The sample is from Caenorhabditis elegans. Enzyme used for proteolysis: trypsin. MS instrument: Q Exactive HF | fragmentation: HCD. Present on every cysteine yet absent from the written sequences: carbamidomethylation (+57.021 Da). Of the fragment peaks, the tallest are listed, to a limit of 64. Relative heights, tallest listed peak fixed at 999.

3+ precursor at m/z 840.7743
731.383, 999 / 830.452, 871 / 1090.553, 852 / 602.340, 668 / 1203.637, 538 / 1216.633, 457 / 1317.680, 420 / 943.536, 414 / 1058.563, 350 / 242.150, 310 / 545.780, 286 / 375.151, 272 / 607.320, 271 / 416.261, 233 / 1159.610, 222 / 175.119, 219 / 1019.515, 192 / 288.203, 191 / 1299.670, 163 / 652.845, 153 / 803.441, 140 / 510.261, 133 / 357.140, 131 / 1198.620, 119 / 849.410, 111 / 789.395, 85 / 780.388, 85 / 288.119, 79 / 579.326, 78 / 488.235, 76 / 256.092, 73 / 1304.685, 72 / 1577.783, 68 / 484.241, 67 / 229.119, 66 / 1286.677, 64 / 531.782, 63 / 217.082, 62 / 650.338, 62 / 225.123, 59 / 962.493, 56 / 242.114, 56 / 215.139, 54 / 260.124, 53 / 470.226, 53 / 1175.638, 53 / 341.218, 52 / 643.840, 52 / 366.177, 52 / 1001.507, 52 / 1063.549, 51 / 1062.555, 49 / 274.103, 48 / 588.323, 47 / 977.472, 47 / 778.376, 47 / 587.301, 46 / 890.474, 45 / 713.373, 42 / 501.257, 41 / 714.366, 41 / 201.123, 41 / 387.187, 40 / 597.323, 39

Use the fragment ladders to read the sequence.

At charge 3+, a precursor m/z of 840.7743 gives a neutral mass of 2519.301 Da.

y series read C-terminus first; origin at water plus a proton (19.018):
y1 175.119: +156.101 = R
y2 288.203: +113.084 = L/I
y3 416.261: +128.058 = Q
y4 602.340: +186.079 = W
y5 731.383: +129.043 = E
y6 830.452: +99.069 = V
y7 943.536: +113.084 = L/I
y8 1058.563: +115.027 = D
y9 1159.610: +101.047 = T
y10 1216.633: +57.023 = G
y11 1317.680: +101.047 = T
Delta mass, final y ion to intact peptide (MH+): 1202.63 = a gap, left open

b-ion series, N-terminus onward, starting at 1.007 (a proton):
b2 242.150: +241.143 = perhaps L/I + Q (order unknown)
b3 341.218: +99.068 = V
b5 607.320: +266.102 = perhaps E + H (order unknown)
b7 803.441: +196.121 = perhaps P + V (order unknown)
b8 890.474: +87.033 = S
b9 1019.515: +129.041 = E
b10 1090.553: +71.038 = A
b11 1203.637: +113.084 = L/I
b12 1304.685: +101.048 = T
b(n) 1577.783: +273.098 = perhaps C(+57.02) + L/I, or S + W (order unknown)

Together the steps give [gap 241.143]V[gap 266.102][gap 196.121]SEALTGTDLVEWQLR, with each open stretch written as its mass. I and L are not distinguished.

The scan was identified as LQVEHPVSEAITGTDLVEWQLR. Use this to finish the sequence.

241.143 Da is LQ, whose residues add up to 241.143.
266.102 Da is EH, whose residues add up to 266.102.
196.121 Da is PV, whose residues add up to 196.121.
The whole peptide comes to 2519.302 Da, against 2519.301 measured.

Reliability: 99%
Annotation:
- 175.119: y(1)
- 288.203: y(2)
- 416.261: y(3)
- 602.340: y(4)
- 731.383: y(5)
- 830.452: y(6)
- 943.536: y(7)
- 1058.563: y(8)
- 1159.610: y(9)
- 1216.633: y(10)
- 1317.680: y(11)
- 242.150: b(2)
- 341.218: b(3)
- 607.320: b(5)
- 803.441: b(7)
- 890.474: b(8)
- 1019.515: b(9)
- 510.261: b(9)++
- 1090.553: b(10)
- 545.780: b(10)++
- 1203.637: b(11)
- 1304.685: b(12)
- 652.845: b(12)++
- 1577.783: b(15)
- 789.395: b(15)++
- 713.373: y(5)-H2O
- 1198.620: y(10)-H2O
- 1299.670: y(11)-H2O
- 650.338: y(11)-H2O++
- 225.123: b(2)-NH3
- 1001.507: b(9)-H2O
- 501.257: b(9)-H2O++
- 1286.677: b(12)-H2O
- 643.840: b(12)-H2O++
- 780.388: b(15)-H2O++
- 579.326: a(5)
- 1062.555: a(10)
- 1175.638: a(11)
- 201.123: int. VE-CO
- 215.139: int. IT
- 217.082: int. SE
- 229.119: int. VE
- 242.114: int. TGT-H2O
- 256.092: int. GTD-H2O
- 260.124: int. TGT
- 274.103: int. GTD
- 288.119: int. SEA
- 366.177: int. VEH
- 375.151: int. TGTD
- 387.187: int. VSEA
- 484.241: int. PVSEA
- 597.323: int. PVSEAI